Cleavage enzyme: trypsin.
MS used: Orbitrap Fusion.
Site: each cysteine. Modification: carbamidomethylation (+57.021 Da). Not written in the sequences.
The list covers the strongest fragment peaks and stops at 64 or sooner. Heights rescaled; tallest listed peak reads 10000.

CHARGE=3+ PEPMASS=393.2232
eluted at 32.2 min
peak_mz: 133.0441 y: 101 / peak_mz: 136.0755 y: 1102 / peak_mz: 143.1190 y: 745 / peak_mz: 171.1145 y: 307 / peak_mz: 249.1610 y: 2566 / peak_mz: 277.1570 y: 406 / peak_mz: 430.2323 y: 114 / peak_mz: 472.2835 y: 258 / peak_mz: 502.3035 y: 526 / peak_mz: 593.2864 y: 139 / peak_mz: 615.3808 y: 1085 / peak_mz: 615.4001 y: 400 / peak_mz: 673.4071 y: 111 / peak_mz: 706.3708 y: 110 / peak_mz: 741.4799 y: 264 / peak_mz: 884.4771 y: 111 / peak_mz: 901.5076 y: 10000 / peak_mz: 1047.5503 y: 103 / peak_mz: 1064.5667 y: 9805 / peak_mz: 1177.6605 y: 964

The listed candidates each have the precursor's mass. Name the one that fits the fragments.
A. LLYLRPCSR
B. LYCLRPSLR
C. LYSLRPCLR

Answer: B (LYCLRPSLR). Matches (b and y ions) = 1 for A, 6 for B and 3 for C.

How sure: very strong, 99%
Fragment matches: 133.0441 (imm(C(cam))); 136.0755 (imm(Y)); 249.1610 (a2); 277.1570 (b2); 472.2835 (y4); 593.2864 (internal YCLR); 706.3708 (b5); 741.4799 (y6); 884.4771 (y7-NH3); 901.5076 (y7); 1047.5503 (y8-NH3); 1064.5667 (y8); 1177.6605 (p)